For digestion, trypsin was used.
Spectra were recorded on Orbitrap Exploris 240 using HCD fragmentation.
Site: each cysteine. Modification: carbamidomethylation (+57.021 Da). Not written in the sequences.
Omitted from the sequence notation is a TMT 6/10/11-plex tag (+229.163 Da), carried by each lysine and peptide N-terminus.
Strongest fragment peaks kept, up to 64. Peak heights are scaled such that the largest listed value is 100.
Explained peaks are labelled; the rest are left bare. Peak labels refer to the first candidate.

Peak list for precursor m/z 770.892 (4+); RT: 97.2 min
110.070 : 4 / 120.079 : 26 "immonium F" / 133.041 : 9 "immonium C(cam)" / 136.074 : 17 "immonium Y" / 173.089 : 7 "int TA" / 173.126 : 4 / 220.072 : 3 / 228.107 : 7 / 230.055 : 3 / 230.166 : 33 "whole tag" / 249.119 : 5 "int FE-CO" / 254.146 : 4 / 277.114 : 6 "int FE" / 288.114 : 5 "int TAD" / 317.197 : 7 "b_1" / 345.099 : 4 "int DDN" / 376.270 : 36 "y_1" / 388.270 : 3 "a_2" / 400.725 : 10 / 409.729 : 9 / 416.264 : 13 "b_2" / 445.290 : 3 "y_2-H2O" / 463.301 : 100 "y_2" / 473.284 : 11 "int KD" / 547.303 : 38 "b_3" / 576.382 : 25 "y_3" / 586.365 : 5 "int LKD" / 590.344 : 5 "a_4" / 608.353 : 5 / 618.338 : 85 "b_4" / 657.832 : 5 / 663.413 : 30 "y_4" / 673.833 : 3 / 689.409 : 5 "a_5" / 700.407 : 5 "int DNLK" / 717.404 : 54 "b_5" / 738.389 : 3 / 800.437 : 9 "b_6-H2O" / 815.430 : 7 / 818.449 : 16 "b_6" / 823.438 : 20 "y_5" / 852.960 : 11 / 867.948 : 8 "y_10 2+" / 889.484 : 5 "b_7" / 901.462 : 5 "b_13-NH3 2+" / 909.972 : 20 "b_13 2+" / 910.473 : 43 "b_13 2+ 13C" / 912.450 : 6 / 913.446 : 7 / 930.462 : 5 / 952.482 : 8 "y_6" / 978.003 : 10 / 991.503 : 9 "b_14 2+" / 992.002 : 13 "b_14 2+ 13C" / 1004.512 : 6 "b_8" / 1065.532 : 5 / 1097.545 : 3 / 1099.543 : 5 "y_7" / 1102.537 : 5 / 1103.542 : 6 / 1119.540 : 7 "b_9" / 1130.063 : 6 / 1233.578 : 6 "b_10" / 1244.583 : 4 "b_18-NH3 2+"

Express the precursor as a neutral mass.
A neutral mass of 3079.539 Da follows from (m/z − 1.00728) × 4.

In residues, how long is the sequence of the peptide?
Length: 21 residues.

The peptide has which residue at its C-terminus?
It is lysine (K).

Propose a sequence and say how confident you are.
- SVMAVTADDNLKDYFECSLSK - 0.99

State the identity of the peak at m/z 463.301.
It is y_2 at m/z 463.301: the last 2 residues (SK), charge 1+.

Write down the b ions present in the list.
b1, b2, b3, b4, b5, b6, b7, b8, b9, b10, b13 and b14.

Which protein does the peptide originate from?
Phosphodiesterase (Pde4b, B1AWC9), residues 6 to 26.

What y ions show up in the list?
y1, y2, y3, y4, y5, y6, y7 and y10.